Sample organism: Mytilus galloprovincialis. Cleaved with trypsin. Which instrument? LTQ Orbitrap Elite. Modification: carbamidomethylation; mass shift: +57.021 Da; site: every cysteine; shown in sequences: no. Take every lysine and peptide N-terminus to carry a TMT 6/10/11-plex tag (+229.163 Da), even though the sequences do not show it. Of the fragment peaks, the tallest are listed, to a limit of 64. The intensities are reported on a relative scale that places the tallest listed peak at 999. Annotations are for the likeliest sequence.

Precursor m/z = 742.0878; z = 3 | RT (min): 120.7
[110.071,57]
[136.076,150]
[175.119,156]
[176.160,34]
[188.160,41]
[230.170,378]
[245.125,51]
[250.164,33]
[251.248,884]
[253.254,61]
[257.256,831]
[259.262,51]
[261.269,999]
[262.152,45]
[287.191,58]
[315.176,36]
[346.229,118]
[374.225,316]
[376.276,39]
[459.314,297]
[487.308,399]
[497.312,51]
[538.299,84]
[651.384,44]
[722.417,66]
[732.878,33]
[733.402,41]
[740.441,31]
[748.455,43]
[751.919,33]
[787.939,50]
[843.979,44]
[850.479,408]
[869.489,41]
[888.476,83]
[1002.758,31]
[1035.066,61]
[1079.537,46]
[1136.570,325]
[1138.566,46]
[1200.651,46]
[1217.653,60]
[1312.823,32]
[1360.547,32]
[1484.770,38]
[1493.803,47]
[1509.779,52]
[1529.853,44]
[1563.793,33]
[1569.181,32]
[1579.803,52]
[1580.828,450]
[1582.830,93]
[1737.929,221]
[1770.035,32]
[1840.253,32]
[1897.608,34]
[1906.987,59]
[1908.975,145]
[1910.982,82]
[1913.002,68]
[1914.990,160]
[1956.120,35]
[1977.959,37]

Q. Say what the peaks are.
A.
mz,ion
136.076,Imm-Y
175.119,y1
230.170,tag ion
245.125,y2-NH3
262.152,y2
287.191,b1
346.229,a2
374.225,b2
459.314,a3
487.308,b3
538.299,y4
651.384,y5
722.417,y6
751.919,b10++
843.979,b12++
850.479,y7
869.489,y13++
888.476,internal PFKGND
1079.537,y9
1136.570,y10
1493.803,y11
1737.929,y13

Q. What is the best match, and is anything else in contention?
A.
#1 GSIPFKGNDQAIYISR [0.99]

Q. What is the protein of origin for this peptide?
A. Protein scribble (MGAL_10B085492, A0A8B6F0T3), residues 655 to 670.